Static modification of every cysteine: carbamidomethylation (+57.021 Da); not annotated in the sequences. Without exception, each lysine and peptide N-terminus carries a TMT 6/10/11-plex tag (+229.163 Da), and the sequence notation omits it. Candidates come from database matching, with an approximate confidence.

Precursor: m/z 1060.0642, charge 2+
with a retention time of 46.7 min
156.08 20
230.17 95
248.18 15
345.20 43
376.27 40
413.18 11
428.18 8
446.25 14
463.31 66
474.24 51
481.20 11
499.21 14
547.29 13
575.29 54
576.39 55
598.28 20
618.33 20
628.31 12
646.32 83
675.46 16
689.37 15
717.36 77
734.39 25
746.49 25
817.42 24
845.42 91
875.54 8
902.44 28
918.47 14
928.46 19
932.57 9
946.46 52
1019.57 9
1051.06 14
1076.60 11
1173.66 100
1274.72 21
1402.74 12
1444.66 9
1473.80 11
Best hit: DETAAQTPGSGEAVLSK
Match confidence: 99%
Formula: C84[13C]8H153N21[15N]2O33
Cleavages seen: 15 of 16
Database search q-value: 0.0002
Protein's organism: Mus musculus
Residues the ladder does not order: G9-S10
Interpreted peaks: 230.17 is whole tag; 345.20 is b1; 376.27 is y1; 428.18 is int(PGSGE); 446.25 is a2; 463.31 is y2; 474.24 is b2; 499.21 is int(PGSGEA); 547.29 is a3; 575.29 is b3; 576.39 is y3; 618.33 is a4; 628.31 is b4-H2O; 646.32 is b4; 675.46 is y4; 689.37 is a5; 717.36 is b5; 746.49 is y5; 817.42 is a6; 845.42 is b6; 875.54 is y6; 918.47 is a7; 928.46 is b7-H2O; 932.57 is y7; 946.46 is b7; 1051.06 is parent-H2O 2+; 1076.60 is y9; 1173.66 is y10; 1274.72 is y11; 1444.66 is b13; 1473.80 is y13

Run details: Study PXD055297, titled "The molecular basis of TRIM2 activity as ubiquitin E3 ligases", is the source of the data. Species listed for the study: Homo sapiens and Mus musculus. Sample details: method: TMT isobaric labelling, high pH reversed-phase fractionation, nanoLC-MS/MS DDA; fraction: fraction 7. Proteolysis: trypsin. Peptides were fragmented with HCD.